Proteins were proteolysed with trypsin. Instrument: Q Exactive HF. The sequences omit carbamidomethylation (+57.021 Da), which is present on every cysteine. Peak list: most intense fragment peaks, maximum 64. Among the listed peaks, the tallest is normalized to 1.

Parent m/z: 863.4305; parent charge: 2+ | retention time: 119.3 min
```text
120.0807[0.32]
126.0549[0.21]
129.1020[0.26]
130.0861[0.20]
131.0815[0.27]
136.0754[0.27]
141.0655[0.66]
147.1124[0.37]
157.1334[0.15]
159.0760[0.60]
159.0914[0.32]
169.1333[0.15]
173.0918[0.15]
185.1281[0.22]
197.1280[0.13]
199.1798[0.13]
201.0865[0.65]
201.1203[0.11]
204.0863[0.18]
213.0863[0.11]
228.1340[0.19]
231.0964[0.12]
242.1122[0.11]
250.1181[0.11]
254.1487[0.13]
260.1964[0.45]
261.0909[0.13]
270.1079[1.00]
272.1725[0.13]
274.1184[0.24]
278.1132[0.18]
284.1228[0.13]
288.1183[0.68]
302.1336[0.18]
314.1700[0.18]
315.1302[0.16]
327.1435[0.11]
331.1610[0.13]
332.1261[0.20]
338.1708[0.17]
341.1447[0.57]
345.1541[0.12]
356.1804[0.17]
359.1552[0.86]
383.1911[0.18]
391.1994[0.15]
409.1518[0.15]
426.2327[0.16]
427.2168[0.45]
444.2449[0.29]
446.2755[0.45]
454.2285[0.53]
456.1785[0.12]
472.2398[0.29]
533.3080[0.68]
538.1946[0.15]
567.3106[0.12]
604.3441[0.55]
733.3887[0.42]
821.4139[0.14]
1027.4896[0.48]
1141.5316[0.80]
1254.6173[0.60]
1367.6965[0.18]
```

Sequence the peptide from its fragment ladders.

With m/z 863.4305 and charge 2+, the precursor has a neutral mass of 1724.846 Da.

The y ions, taken from the C-terminus, build up from water plus a proton (19.018):
y1 147.1124: +128.0946 = K
y2 260.1964: +113.0840 = L/I
y3 446.2755: +186.0791 = W
y4 533.3080: +87.0325 = S
y5 604.3441: +71.0361 = A
y6 733.3887: +129.0446 = E
y8 1027.4896: +294.1009 = a gap (could be F + M(+15.99), or M + Y, in either order)
y9 1141.5316: +114.0420 = N
y10 1254.6173: +113.0857 = L/I
y11 1367.6965: +113.0792 = L/I
Remainder from the last y ion to MH+: 358.16 = residues not identified by this step

From a start of one proton (1.007), the b ions read from the N-terminal end:
b2 159.0760: +158.0687 = a gap (could be A + S, or G + T, in either order)
b3 288.1183: +129.0423 = E
b4 359.1552: +71.0369 = A
b5 472.2398: +113.0846 = L/I

Combined: [158.0687]EALLN[294.1009]EASWLK. These steps give only the mass of each gap. I and L are not distinguished.

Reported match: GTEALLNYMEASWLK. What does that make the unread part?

158.0687 = GT (calculated 158.069)
294.1009 = YM (calculated 294.104)
Total: 1724.844 Da calculated, 1724.846 Da from the precursor.

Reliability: near certain, 99%
Assigned peaks: 129.1020 is y1-H2O, 130.0861 is y1-NH3, 131.0815 is a2, 136.0754 is Y immonium, 141.0655 is b2-H2O, 147.1124 is y1, 157.1334 is AL-CO internal, 159.0760 is b2, 159.0914 is W immonium, 173.0918 is EA-CO internal, 185.1281 is AL internal, 201.0865 is EA internal, 213.0863 is TE-H2O internal, 228.1340 is LN internal, 231.0964 is TE internal, 250.1181 is NY-CO internal, 260.1964 is y2, 261.0909 is ME internal, 270.1079 is b3-H2O, 274.1184 is SW internal, 278.1132 is NY internal, 284.1228 is TEA-H2O internal, 288.1183 is b3, 302.1336 is TEA internal, 314.1700 is EAL internal, 327.1435 is ASW-H2O internal, 331.1610 is a4, 332.1261 is MEA internal, 341.1447 is b4-H2O, 345.1541 is ASW internal, 359.1552 is b4, 391.1994 is LNY internal, 409.1518 is NYM internal, 444.2449 is a5, 446.2755 is y3, 454.2285 is b5-H2O, 472.2398 is b5, 533.3080 is y4, 538.1946 is NYME internal, 567.3106 is b6-H2O, 604.3441 is y5, 733.3887 is y6, 1027.4896 is y8, 1141.5316 is y9, 1254.6173 is y10, 1367.6965 is y11